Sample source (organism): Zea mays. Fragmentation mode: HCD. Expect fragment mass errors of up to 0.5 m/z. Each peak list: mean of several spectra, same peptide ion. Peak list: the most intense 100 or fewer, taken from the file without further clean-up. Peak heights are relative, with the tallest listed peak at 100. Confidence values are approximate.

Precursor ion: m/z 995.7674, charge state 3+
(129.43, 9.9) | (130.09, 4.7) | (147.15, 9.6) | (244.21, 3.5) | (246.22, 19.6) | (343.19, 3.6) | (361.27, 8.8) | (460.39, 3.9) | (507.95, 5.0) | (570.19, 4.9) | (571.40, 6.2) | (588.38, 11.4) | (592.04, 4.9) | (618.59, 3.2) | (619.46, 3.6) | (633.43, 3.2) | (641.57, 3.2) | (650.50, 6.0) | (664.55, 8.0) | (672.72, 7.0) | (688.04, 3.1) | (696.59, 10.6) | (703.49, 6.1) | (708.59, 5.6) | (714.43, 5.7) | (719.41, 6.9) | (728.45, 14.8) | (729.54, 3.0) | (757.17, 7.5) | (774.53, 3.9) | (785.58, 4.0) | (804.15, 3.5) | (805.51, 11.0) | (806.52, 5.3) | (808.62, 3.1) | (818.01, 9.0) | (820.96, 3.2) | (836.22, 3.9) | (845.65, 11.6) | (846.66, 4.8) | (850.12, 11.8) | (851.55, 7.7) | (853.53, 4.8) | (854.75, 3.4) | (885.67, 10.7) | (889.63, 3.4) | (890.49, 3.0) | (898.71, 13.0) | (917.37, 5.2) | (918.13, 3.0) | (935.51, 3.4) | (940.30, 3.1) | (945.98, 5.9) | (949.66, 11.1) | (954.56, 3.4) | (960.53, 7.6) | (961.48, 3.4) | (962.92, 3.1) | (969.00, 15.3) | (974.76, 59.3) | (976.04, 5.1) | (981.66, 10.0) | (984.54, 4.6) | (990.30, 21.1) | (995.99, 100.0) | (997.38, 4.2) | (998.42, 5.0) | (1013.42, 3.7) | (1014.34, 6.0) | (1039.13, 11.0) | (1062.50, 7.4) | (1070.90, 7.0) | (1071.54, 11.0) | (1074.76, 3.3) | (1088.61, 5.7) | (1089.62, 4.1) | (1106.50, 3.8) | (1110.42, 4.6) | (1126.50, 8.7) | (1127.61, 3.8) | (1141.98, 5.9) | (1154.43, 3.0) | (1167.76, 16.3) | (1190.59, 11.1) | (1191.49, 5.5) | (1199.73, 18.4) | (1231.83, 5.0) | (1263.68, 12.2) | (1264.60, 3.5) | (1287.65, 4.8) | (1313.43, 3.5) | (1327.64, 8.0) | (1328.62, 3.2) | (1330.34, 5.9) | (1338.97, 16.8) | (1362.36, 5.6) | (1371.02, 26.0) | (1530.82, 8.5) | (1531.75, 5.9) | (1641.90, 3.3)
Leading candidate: [+42.0106]-M[+15.9949]EDERNTQQHQGGEAQQDAADQVDVK (confident)
Chemical formula: C117H185N39O51S
Calculated mass: 2984.2802 Da
Matched intensity: 39%
Order not shown by the fragments: M1-D3, E4-Q8
Peak assignments: 147.15 -> y1, 246.22 -> y2, 361.27 -> y3, 460.39 -> y4, 588.38 -> y5, 703.49 -> y6, 774.53 -> y7, 960.53 -> y9, 1088.61 -> y10, 1287.65 -> y12, 1530.82 -> y15, 898.71 -> y17^2, 851.55 -> y23^3, 1062.50 -> b8, 1327.64 -> b10, 664.55 -> b10^2, 785.58 -> b13^2, 850.12 -> b14^2, 885.67 -> b15^2, 949.66 -> b16^2, 1013.42 -> b17^2, 1070.90 -> b18^2, 714.43 -> b18^3, 1106.50 -> b19^2, 1141.98 -> b20^2, 1199.73 -> b21^2, 1263.68 -> b22^2, 1371.02 -> b24^2, 130.09 -> y1-NH3, 343.19 -> y3-H2O, 571.40 -> y5-NH3, 820.96 -> y16-H2O^2, 917.37 -> b7-NH3, 728.45 -> b11^2 or y14-H2O^2, 845.65 -> y8 or y23-H2O^3, 1190.59 -> b9 or b21-H2O^2, 961.48 -> y9 M+1, 1089.62 -> y10 M+1, 1328.62 -> b10 M+1, 1531.75 -> y15 M+1